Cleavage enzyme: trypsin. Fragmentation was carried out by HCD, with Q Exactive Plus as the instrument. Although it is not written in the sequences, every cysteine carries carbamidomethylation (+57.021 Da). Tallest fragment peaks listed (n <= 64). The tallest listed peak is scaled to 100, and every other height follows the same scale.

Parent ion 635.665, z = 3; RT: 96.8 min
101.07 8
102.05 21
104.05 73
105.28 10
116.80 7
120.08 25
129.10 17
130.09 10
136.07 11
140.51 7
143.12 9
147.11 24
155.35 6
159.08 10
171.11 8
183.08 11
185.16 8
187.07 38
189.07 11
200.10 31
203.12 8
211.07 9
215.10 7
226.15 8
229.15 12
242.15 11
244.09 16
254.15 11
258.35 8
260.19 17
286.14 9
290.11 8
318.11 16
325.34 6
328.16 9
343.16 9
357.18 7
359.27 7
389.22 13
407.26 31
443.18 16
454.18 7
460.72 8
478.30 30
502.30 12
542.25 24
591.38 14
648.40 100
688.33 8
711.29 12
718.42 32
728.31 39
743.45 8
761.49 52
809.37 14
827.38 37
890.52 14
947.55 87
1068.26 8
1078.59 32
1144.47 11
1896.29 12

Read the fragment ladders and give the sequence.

The precursor ion at m/z 635.665 carries charge 3+, so its neutral mass is 1903.973 Da.

From the C-terminus, the y series, with water plus one proton (19.018) as its origin:
y1 147.11: +128.09 = K
y2 260.19: +113.08 = L/I
y3 407.26: +147.07 = F
y4 478.30: +71.04 = A
y5 591.38: +113.08 = L/I
y6 648.40: +57.02 = G
y7 761.49: +113.09 = L/I
y8 890.52: +129.03 = E
y9 947.55: +57.03 = G
y10 1078.59: +131.04 = M
Subtracting the last y ion from MH+: 826.39 = a stretch of undetermined residues

b series, read from the N-terminus, starting from a proton (1.007):
b2 200.10: +199.09 = a mass that would fit A + Q
b3 328.16: +128.06 = Q
b4 443.18: +115.02 = D
b5 542.25: +99.07 = V
b 728.31: +186.06 = a mass that would fit W, or A + D, or E + G
b 827.38: +99.07 = V
b 1144.47: +317.09 = a stretch of undetermined residues

The steps fix {199.09}QDV{186.06}VMGELGLAFLK, where a mass stands for residues that they leave open. L is written for L/I.

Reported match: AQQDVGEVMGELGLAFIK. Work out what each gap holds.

AQ accounts for the 199.09 gap (calc. 199.096).
GE accounts for the 186.06 gap (calc. 186.064).
The peptide's calculated mass is 1903.971 Da.

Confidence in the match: firm, 99%
Peak identities:
m/z 147.11: y1
m/z 260.19: y2
m/z 407.26: y3
m/z 478.30: y4
m/z 591.38: y5
m/z 648.40: y6
m/z 761.49: y7
m/z 890.52: y8
m/z 947.55: y9
m/z 1078.59: y10
m/z 200.10: b2
m/z 328.16: b3
m/z 443.18: b4
m/z 542.25: b5
m/z 728.31: b7
m/z 827.38: b8
m/z 1144.47: b11
m/z 129.10: y1-H2O
m/z 130.09: y1-NH3
m/z 183.08: b2-NH3
m/z 711.29: b7-NH3
m/z 809.37: b8-H2O
m/z 143.12: internal LG-CO
m/z 159.08: internal GE-CO
m/z 171.11: internal LG
m/z 187.07: internal GE
m/z 189.07: internal MG
m/z 215.10: internal DV
m/z 242.15: internal GLA
m/z 244.09: internal QD
m/z 286.14: internal VGE
m/z 318.11: internal MGE
m/z 343.16: internal QDV
m/z 357.18: internal GELG
m/z 389.22: internal GLAF
m/z 101.07: imm Q
m/z 102.05: imm E
m/z 104.05: imm M
m/z 120.08: imm F